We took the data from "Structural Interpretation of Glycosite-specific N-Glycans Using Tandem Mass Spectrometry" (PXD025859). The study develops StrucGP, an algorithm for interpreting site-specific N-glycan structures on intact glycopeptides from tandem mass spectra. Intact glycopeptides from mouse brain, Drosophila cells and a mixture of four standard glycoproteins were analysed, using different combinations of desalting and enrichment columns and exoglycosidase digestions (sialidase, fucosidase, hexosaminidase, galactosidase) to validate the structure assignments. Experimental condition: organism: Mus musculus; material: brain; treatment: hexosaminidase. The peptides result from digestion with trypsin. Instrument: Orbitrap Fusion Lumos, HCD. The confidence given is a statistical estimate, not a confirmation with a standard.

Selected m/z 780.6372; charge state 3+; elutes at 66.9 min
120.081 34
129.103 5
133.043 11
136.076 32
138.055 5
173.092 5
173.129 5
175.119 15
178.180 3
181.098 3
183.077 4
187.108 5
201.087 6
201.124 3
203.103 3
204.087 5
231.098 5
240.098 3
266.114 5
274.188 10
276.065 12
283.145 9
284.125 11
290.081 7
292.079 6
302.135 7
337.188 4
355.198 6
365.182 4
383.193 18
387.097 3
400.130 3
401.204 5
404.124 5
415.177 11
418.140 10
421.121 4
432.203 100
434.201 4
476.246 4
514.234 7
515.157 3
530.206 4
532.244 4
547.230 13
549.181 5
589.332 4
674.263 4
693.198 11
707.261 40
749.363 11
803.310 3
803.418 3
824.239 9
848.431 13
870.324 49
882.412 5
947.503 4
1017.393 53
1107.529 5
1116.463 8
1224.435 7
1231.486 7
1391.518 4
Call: EATVMC[Carbamidomethyl]EQC[Carbamidomethyl]DVFYC[Carbamidomethyl]DPC[Carbamidomethyl]R
Conf.: 0.99
Mods: carbamidomethylation on C6, carbamidomethylation on C9, carbamidomethylation on C14 and carbamidomethylation on C17
Elemental formula: C94H142N26O34S5
Calculated monoisotopic mass: 2338.8785 Da
Bonds covered: 13 of 17
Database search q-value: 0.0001
Neutral mass: 2338.890 Da
Peaks accounted for:
y3 432.20
y7 1017.39
y6 870.32
y5 707.26
immonium F 120.08
immonium Y 136.08
b4-H2O 383.19
y1 175.12
y4 547.23
int C[Carbamidomethyl]D 276.07
immonium C(cam) 133.04
y3-NH3 415.18
b3-H2O 284.13
int C[Carbamidomethyl]EQ 418.14
y8 1116.46
b5-H2O 514.23
b3 302.14
b10 1224.44
int C[Carbamidomethyl]E 290.08
y9 1231.49
int MC[Carbamidomethyl] 292.08
b2 201.09
a2 173.09
int MC[Carbamidomethyl]EQ 549.18
b4 401.20
int TV-CO 173.13
int QC[Carbamidomethyl]D 404.12
int MC[Carbamidomethyl]E 421.12
b6-H2O 674.26
y10 1391.52
y4-NH3 530.21
b2-H2O 183.08
b5 532.24
b7-H2O 803.31
int TV 201.12
int C[Carbamidomethyl]EQ-H2O 400.13